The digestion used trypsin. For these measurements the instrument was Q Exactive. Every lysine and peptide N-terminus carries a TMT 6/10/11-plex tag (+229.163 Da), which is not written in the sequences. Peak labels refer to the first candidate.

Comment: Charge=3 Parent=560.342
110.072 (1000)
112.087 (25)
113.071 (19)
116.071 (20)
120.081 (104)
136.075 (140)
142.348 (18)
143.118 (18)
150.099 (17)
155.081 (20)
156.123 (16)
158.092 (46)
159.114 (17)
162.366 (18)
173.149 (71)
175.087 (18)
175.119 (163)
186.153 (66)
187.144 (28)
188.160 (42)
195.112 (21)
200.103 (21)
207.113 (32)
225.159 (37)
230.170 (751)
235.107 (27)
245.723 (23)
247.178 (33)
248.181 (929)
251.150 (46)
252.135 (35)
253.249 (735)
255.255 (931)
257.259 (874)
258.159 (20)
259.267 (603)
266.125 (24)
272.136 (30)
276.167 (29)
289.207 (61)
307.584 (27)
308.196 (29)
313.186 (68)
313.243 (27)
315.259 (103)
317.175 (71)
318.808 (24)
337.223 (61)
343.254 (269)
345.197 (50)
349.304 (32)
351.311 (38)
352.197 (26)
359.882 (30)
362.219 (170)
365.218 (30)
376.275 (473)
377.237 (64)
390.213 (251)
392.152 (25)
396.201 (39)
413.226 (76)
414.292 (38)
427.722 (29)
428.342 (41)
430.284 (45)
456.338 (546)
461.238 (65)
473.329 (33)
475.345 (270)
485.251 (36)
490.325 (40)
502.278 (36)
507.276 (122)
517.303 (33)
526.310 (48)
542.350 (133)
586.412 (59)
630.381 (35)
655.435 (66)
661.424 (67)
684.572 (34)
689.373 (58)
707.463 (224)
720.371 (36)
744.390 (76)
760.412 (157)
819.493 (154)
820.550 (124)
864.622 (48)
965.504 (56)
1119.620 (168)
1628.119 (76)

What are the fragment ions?
110.072 is immonium H, 230.170 is whole tag, 456.338 is b2, 343.254 is b1, 707.463 is b5, 175.119 is y1, 760.412 is y6, 136.075 is immonium Y, 820.550 is b6, 315.259 is a1, 413.226 is y3, 689.373 is y5, 526.310 is y4, 158.092 is y1-NH3, 428.342 is a2, 396.201 is y3-NH3, 485.251 is int. AYLH, 252.135 is int. PPG, 365.218 is int. LPPG, 276.167 is y2, 308.196 is int. LPP, 352.197 is int. LHT, 112.087 is immonium R-NH3, 258.159 is y2-H2O

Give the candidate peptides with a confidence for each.
ILPPGLVAYLHTR
Confidence: 0.90
Alternatives: none in contention

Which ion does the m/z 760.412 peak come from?
The annotation at m/z 760.412 is y6, which stands for the last 6 residues (AYLHTR), charge 1+.